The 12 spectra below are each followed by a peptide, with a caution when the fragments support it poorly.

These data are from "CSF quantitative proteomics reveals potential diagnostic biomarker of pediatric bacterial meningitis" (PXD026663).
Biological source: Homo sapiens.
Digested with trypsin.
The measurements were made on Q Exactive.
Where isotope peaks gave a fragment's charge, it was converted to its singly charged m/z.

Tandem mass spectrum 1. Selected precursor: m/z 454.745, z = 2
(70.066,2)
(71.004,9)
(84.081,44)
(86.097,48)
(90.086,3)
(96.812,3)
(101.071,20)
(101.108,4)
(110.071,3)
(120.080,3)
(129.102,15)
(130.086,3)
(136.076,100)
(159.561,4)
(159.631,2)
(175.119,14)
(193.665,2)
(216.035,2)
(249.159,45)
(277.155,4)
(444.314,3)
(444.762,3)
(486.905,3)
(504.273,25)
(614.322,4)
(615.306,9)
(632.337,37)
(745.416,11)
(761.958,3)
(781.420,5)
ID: YLQSLER [fair]
Identified fragments:
86.097 → imm. L/I
101.071 → imm. Q
136.076 → imm. Y
175.119 → y_1
249.159 → a_2
277.155 → b_2
504.273 → y_4
614.322 → y_5-H2O
615.306 → y_5-NH3
632.337 → y_5
745.416 → y_6

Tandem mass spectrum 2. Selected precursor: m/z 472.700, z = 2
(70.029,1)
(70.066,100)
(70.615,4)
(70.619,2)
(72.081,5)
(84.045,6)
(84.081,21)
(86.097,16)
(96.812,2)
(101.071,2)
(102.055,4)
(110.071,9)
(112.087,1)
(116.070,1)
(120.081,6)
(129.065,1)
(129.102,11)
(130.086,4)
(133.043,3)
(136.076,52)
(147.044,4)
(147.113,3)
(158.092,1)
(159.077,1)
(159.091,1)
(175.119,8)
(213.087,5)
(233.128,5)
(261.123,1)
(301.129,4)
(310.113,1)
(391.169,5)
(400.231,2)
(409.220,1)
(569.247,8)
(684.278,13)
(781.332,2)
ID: unknown

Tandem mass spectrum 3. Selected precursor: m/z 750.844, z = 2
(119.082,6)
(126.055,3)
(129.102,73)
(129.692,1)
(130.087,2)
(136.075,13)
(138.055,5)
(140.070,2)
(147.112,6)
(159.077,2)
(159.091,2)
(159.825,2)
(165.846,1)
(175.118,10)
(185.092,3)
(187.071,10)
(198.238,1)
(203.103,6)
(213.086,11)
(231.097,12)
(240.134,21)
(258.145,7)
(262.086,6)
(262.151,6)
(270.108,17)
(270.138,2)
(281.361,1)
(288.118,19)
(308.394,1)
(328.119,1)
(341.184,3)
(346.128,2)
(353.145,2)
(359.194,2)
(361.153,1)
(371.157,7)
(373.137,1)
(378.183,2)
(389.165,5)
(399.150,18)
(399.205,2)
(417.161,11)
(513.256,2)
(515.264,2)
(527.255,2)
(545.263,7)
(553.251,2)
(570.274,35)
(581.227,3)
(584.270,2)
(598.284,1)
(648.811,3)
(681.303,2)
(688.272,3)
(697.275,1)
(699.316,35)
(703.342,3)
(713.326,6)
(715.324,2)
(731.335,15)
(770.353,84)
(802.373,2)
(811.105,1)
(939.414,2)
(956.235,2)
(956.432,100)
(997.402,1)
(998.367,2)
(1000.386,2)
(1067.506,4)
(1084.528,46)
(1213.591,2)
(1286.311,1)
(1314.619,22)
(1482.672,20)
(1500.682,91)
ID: ADTEKWAEGGGHSR [firm]
Identified fragments:
159.077 → a_2
159.091 → imm. W
175.118 → y_1
187.071 → b_2
203.103 → int(TE-CO)
213.086 → int(TE-H2O)
231.097 → int(TE)
240.134 → int(EK-H2O)
258.145 → int(EK)
262.151 → y_2
270.108 → b_3-H2O
288.118 → b_3
341.184 → int(TEK-H2O)
359.194 → int(TEK)
389.165 → a_4
399.150 → b_4-H2O
399.205 → y_3
417.161 → b_4
513.256 → y_5
515.264 → int(EKWA)
553.251 → y_6-NH3
570.274 → y_6
598.284 → y_11-H2O^2
648.811 → y_12-H2O^2
681.303 → y_7-H2O
699.316 → y_7
703.342 → a_6
713.326 → b_6-H2O
715.324 → y_13^2
731.335 → b_6
770.353 → y_8
802.373 → b_7
939.414 → y_9-NH3
956.432 → y_9
1067.506 → y_10-NH3
1084.528 → y_10
1314.619 → y_12
1500.682 → prec

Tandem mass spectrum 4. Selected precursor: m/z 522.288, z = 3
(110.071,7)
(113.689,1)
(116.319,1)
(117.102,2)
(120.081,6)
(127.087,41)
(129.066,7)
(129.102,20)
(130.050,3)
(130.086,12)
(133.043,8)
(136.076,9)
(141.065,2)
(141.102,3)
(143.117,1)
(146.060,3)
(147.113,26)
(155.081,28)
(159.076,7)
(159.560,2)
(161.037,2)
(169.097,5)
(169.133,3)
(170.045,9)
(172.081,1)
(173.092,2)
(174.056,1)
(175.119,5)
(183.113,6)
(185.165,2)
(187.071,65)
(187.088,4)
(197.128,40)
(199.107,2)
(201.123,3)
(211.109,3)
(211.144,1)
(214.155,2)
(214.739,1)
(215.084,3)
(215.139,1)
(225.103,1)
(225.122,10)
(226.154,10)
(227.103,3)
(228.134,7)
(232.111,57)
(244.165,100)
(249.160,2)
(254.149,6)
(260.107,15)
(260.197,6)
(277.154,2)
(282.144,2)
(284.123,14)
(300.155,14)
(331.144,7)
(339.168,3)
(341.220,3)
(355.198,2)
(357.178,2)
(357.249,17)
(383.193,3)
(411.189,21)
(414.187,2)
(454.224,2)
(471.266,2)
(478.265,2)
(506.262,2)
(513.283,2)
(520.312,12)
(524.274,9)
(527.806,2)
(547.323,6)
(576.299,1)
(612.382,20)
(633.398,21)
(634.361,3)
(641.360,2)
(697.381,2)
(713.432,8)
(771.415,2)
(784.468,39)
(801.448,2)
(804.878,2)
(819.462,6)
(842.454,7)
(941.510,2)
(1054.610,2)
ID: GEPARIKIFEGGYK [good]
Identified fragments:
120.081 → imm. F
129.102 → y_1-H2O
130.086 → y_1-NH3
136.076 → imm. Y
147.113 → y_1
159.076 → a_2
187.071 → b_2
284.123 → b_3
471.266 → y_8^2
527.806 → y_9^2
641.360 → y_11^2
941.510 → y_8
1054.610 → y_9

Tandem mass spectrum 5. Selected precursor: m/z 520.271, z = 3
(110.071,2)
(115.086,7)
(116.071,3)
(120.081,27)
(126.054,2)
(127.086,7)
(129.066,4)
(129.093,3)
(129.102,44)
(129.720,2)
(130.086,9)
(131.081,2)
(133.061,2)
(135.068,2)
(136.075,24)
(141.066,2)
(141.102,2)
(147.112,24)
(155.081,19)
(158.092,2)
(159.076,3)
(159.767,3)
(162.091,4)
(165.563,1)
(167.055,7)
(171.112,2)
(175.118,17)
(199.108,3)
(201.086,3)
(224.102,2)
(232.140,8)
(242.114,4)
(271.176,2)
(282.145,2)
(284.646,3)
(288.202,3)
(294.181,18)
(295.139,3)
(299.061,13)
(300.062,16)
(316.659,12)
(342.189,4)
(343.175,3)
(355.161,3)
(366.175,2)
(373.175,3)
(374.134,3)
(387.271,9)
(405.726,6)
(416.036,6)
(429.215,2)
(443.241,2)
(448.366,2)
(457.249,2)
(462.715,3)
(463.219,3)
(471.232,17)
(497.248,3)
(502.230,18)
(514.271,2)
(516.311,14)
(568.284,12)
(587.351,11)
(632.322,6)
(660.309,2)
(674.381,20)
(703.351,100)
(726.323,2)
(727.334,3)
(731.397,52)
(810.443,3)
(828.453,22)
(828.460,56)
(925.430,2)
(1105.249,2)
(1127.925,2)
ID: AGGREPYPGSAEVIR [firm]
Identified fragments:
129.066 → b_2
136.075 → imm. Y
158.092 → a_3
175.118 → y_1
224.102 → int(PGS-H2O)
242.114 → int(PGS)
271.176 → y_2-NH3
284.646 → b_6^2
288.202 → y_2
294.181 → y_5^2
342.189 → b_4
366.175 → b_7^2
387.271 → y_3
405.726 → y_8-H2O^2
471.232 → b_5
502.230 → int(PYPGS)
514.271 → prec-H2O^3
516.311 → y_4
568.284 → b_6
587.351 → y_5
674.381 → y_6
731.397 → y_7
810.443 → y_8-H2O
828.460 → y_8

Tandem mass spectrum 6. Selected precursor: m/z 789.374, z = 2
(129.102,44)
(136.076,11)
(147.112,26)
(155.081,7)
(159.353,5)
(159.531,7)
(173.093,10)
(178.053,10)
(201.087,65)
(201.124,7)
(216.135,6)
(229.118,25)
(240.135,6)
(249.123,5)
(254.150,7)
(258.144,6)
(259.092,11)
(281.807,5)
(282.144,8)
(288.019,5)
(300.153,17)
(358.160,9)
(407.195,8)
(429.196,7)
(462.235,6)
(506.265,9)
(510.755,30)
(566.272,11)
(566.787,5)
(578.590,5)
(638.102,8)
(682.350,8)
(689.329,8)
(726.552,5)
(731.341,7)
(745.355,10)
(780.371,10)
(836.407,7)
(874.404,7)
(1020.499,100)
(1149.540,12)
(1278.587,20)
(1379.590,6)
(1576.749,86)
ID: EAVEEPSSKDVMEK [firm]
Identified fragments:
129.102 → y_1-H2O
147.112 → y_1
173.093 → a_2
201.087 → b_2
201.124 → int(VE-CO)
216.135 → int(SK)
229.118 → int(VE)
258.144 → y_2-H2O
259.092 → int(EE)
282.144 → b_3-H2O
300.153 → b_3
358.160 → int(VEE)
407.195 → y_3
429.196 → b_4
506.265 → y_4
510.755 → y_9^2
566.272 → y_10-H2O^2
689.329 → y_12^2
780.371 → prec-H2O^2
836.407 → y_7
1020.499 → y_9
1149.540 → y_10
1278.587 → y_11

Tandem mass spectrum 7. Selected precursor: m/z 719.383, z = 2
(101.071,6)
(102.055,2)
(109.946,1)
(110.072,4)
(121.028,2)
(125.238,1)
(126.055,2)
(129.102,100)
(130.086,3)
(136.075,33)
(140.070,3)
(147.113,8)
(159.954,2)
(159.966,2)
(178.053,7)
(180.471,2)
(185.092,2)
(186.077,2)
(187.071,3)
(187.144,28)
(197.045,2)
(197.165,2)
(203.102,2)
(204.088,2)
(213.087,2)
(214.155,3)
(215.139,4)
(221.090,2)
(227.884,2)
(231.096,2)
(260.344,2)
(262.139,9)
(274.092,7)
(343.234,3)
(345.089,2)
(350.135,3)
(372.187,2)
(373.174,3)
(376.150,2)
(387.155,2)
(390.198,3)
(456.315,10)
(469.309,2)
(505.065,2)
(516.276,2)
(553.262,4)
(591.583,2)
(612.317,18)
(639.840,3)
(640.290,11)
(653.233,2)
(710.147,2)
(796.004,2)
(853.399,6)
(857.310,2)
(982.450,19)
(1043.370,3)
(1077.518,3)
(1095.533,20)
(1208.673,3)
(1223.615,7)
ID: TLKIENVSYQDK [firm]
Identified fragments:
101.071 → imm. Q
102.055 → imm. E
129.102 → y_1-H2O
130.086 → y_1-NH3
136.075 → imm. Y
147.113 → y_1
187.144 → a_2
215.139 → b_2
262.139 → y_2
343.234 → b_3
372.187 → y_3-H2O
373.174 → y_3-NH3
390.198 → y_3
456.315 → b_4
516.276 → b_9-NH3^2
553.262 → y_4
612.317 → y_10^2
640.290 → y_5
853.399 → y_7
982.450 → y_8
1077.518 → y_9-H2O
1095.533 → y_9
1223.615 → y_10

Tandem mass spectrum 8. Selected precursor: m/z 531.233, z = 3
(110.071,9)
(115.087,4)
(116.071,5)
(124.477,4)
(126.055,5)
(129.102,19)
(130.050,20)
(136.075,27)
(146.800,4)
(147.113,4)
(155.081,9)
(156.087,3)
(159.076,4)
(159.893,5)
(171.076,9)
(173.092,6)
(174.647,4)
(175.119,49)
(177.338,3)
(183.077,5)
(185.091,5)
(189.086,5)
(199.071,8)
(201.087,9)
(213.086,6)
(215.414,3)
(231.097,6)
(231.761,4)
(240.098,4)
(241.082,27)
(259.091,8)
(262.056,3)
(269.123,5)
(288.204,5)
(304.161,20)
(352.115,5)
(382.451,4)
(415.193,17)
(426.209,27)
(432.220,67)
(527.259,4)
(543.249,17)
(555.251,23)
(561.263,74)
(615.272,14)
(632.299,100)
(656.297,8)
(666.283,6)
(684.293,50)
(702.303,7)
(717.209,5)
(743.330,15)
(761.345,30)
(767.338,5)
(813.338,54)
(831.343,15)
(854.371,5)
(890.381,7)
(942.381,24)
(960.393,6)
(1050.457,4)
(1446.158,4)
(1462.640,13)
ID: ESAREEEEAEQER [firm]
Identified fragments:
159.076 → int(SA)
173.092 → int(EA-CO)
175.119 → y_1
183.077 → int(EA-H2O)
189.086 → a_2
199.071 → b_2-H2O
201.087 → int(EA)
231.097 → int(EE-CO)
241.082 → int(EE-H2O)
259.091 → int(EE)
304.161 → y_2
415.193 → y_3-NH3
426.209 → b_4-H2O
432.220 → y_3
543.249 → y_4-H2O
555.251 → b_5-H2O
561.263 → y_4
615.272 → y_5-NH3
632.299 → y_5
684.293 → b_6-H2O
702.303 → b_6
743.330 → y_6-H2O
761.345 → y_6
813.338 → b_7-H2O
831.343 → b_7
890.381 → y_7
942.381 → b_8-H2O
960.393 → b_8
1462.640 → y_12

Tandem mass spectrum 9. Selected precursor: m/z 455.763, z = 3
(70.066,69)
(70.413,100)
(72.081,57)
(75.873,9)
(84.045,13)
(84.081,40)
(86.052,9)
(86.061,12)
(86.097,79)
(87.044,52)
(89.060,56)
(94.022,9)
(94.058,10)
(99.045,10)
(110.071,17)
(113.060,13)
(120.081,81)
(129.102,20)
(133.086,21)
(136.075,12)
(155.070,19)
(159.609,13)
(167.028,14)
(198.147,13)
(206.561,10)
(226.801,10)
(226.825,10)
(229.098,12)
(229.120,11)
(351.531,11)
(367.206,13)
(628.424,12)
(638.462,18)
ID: unidentified

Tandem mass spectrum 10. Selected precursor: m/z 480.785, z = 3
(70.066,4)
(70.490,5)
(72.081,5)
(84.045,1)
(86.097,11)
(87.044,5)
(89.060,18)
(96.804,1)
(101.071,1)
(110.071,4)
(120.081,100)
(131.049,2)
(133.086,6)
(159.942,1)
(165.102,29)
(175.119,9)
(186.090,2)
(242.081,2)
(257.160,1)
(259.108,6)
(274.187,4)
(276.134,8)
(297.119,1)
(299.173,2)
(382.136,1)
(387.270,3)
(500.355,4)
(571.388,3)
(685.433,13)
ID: unknown

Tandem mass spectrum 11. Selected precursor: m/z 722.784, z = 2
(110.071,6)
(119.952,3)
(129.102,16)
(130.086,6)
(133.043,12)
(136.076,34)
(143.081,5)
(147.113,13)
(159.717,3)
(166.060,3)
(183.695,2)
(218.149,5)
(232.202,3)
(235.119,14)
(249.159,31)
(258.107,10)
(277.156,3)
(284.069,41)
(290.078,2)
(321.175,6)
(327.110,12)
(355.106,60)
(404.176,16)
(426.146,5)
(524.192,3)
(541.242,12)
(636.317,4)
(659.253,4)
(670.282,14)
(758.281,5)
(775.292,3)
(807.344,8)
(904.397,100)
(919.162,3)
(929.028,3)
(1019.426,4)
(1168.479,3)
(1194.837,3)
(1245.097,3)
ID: no reliable match

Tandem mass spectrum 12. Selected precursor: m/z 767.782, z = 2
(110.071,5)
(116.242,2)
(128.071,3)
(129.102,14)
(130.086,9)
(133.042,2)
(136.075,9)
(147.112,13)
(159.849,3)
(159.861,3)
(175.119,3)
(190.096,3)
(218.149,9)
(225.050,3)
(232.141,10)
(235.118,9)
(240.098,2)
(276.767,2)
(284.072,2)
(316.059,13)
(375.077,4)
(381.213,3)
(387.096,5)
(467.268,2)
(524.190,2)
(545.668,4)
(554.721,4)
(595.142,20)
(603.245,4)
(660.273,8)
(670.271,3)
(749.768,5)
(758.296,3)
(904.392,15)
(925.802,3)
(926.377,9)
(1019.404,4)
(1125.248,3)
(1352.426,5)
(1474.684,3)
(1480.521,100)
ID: unknown